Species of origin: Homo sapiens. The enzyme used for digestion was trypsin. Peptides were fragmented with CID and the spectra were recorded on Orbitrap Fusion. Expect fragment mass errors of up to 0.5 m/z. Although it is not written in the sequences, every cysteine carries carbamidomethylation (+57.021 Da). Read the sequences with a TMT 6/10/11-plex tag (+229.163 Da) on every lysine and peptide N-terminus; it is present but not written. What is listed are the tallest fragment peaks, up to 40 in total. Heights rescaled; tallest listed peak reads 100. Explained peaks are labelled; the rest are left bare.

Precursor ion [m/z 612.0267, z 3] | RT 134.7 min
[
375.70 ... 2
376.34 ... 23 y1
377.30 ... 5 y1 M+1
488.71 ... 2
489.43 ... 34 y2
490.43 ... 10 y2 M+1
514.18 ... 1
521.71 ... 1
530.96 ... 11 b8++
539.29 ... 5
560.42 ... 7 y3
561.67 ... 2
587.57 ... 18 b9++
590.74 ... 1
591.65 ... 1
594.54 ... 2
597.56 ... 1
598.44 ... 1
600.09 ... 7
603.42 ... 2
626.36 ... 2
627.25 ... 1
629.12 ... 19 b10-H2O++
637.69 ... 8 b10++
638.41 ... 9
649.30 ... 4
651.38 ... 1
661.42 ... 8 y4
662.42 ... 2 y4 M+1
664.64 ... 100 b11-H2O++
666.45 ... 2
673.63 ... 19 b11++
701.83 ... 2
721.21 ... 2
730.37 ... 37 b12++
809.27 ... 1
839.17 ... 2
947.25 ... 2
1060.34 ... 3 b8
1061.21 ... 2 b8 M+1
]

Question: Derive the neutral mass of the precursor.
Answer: 1833.058 Da, i.e. (m/z − 1.00728) × 3.

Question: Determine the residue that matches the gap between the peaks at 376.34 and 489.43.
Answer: gap=113.09; residue=leucine or isoleucine (L/I); residue mass=113.08

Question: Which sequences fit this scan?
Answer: {"GSISEDELITAIK": 0.99}